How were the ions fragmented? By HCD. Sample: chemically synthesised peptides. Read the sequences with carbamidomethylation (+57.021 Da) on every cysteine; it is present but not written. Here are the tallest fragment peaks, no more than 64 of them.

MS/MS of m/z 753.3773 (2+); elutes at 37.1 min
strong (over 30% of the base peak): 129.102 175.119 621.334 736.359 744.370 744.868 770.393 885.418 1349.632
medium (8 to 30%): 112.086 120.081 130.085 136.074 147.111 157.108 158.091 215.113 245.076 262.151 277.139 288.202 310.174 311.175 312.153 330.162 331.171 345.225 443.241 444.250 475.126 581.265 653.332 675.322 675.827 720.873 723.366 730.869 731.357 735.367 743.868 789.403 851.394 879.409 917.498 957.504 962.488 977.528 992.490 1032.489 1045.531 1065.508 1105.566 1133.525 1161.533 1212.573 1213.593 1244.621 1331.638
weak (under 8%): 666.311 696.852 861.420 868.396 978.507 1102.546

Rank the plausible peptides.
RHFTIDDFEIGR (almost certain)

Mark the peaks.
112.086 is imm. R-NH3; 120.081 is imm. F; 157.108 is y(1)-H2O+; 158.091 is y(1)-NH3+; 175.119 is y(1)+; 215.113 is y(2)-NH3+; 277.139 is b(2)-NH3+; 312.153 is internal TID-H2O; 330.162 is internal TID; 345.225 is y(3)+; 581.265 is b(9)++; 621.334 is y(5)+; 666.311 is b(11)++; 675.322 is y(11)++; 675.827 is y(11)++ M+1; 736.359 is y(6)+; 744.370 is prec-H2O++; 744.868 is prec-NH3++; 770.393 is b(6)+; 851.394 is y(7)+; 868.396 is b(7)-NH3+; 885.418 is b(7)+; 1032.489 is b(8)+; 1065.508 is y(9)+; 1161.533 is b(9)+; 1212.573 is y(10)+; 1331.638 is b(11)+; 1349.632 is y(11)+

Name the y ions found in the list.
y1, y3, y5, y6, y7, y9, y10 and y11.